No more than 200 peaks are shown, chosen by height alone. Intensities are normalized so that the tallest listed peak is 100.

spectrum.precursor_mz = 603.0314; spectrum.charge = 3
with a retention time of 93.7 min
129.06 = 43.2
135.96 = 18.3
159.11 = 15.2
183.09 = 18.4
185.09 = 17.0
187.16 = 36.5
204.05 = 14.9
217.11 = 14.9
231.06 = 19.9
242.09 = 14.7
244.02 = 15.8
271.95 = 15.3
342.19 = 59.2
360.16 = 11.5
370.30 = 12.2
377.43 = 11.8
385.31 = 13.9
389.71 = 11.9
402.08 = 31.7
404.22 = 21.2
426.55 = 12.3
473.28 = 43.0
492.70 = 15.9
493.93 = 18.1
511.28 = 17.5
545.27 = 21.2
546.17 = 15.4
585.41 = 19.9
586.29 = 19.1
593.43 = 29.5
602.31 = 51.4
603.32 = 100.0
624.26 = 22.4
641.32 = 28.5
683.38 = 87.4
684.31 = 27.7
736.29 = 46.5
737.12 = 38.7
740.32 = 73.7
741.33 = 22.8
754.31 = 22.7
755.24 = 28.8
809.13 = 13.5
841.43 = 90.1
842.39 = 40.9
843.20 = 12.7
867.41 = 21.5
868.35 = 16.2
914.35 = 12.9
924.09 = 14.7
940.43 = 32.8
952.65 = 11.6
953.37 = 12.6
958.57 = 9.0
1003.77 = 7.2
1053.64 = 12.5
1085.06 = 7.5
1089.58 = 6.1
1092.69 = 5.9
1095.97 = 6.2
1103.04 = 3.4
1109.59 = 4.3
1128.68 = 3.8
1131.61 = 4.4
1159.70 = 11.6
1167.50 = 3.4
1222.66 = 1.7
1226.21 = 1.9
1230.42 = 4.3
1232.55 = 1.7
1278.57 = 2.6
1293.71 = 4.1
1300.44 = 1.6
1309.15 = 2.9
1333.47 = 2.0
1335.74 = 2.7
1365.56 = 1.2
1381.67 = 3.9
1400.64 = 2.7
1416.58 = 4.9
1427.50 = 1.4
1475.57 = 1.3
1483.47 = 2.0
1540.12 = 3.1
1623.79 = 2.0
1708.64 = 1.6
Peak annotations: 402.08 [y3+ +INR]; 473.28 [y4+ +A]; 586.29 [y5+ +L]; 683.38 [y6+ +P]; 740.32 [y7+ +G]; 841.43 [y8+ +T]; 940.43 [y9+ +V]; 1053.64 [y10+ +L]; 242.09 [b2+ +QL]; 641.32 [b6+]; 754.31 [b7+ +L]; 867.41 [b8+ +L]; 271.95 [y2-NH3+]; 624.26 [b6-NH3+]; 736.29 [b7-H2O+]; 342.19 [a3+ or y6++]; 684.31 [y6+ iso1]; 741.33 [y7+ iso1]; 842.39 [y8+ iso1]
Possible identities:
#1 QLQTGLLLVTGPLAINR - 0.99
Elemental formula: C81H143N23O23
Backbone bonds with an ion: 10 of 16
Protein: 60S ribosomal protein L6 (rpl6.L, A0A1L8I1W4)
Protein positions: 137-153
Taxon: Xenopus laevis

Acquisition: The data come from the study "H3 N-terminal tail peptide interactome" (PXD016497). In terms of species, the sample is from Xenopus laevis. Conditions of this sample: material: egg extract; extract: biotinylated H3.3 N-terminal tail peptide pull-down, streptavidin beads. The digestion used trypsin. MS/MS on Orbitrap Fusion, fragmentation by HCD. The fragment scans are low resolution (about ±0.5 m/z).